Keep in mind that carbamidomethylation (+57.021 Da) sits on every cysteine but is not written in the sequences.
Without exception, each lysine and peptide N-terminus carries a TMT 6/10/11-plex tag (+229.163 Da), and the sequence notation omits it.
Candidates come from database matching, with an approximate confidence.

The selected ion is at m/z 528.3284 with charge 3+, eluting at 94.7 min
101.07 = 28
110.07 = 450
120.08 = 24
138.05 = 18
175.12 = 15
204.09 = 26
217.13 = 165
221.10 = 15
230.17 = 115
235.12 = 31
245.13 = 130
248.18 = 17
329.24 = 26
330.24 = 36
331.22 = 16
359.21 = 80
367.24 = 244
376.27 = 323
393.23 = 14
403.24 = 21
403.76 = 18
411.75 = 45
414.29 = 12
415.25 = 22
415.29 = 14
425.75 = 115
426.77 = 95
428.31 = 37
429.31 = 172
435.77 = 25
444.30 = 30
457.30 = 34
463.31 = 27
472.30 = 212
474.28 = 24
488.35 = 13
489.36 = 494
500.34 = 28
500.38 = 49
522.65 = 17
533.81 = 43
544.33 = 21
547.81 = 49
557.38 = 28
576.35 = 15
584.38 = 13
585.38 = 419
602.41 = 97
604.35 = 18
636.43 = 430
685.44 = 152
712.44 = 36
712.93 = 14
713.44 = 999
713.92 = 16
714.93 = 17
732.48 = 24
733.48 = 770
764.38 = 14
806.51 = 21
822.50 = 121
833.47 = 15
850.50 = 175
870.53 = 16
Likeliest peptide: ELLQHPFLK - very strong, 99%
Cleavages seen: 8 of 8; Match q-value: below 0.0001; Observed mass: 1581.963 Da; Order not fixed by the main ion series: none
Peaks accounted for:
- 101.07: imm(Q)
- 110.07: imm(H)
- 120.08: imm(F)
- 217.13: int PF-CO
- 230.17: tag ion
- 235.12: int HP
- 245.13: int PF
- 331.22: a1
- 359.21: b1
- 367.24: y4^2+
- 376.27: y1
- 425.75: b5^2+
- 435.77: y5^2+
- 444.30: a2
- 472.30: b2
- 474.28: b6^2+
- 489.36: y2
- 522.65: prec-NH3^3+
- 547.81: b7^2+
- 557.38: a3
- 585.38: b3
- 604.35: b8^2+
- 636.43: y3
- 685.44: a4
- 713.44: b4
- 733.48: y4
- 822.50: a5
- 833.47: b5-NH3
- 850.50: b5
- 870.53: y5

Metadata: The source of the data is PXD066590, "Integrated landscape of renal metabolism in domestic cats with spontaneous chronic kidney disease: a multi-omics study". Source species: Felis catus. Sample conditions: material: kidney cortex. The proteins had been digested by trypsin. Mass spectrometer: Orbitrap Fusion Lumos.